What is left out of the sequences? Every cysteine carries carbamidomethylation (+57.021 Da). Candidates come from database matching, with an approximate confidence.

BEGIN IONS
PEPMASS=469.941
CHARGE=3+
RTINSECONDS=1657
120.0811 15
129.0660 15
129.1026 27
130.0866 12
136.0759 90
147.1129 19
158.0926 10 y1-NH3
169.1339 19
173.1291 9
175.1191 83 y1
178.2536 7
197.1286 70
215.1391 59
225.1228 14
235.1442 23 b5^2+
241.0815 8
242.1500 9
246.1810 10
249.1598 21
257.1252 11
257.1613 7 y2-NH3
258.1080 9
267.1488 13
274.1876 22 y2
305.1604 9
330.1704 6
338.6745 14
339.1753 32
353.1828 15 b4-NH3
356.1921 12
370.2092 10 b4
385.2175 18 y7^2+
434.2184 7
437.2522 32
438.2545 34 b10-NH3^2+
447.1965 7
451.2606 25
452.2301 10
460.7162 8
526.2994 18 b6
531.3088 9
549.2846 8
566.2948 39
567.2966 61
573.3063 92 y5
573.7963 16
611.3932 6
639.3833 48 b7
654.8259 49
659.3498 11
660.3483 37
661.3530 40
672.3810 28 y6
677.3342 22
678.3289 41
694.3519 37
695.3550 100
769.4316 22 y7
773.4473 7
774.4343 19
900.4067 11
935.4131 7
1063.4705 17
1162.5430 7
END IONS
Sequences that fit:
1) KPGSVGLPVGNQVR (confidence 99%)
Modifications: none
Elemental formula: C61H106N20O18
Calculated monoisotopic mass: 1406.7994 Da
Matched intensity: 27%
Bonds covered: 8 of 13
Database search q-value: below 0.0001
Observed mass: 1406.801 Da
Stretches of unproven order: K1-S4, G10-Q12

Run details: The analysed material came from Moorella thermoacetica ATCC 39073. Conditions of this sample: strain: ATCC 39073. Protease for the digest: trypsin. Instrument and fragmentation method: Orbitrap Fusion Lumos, HCD.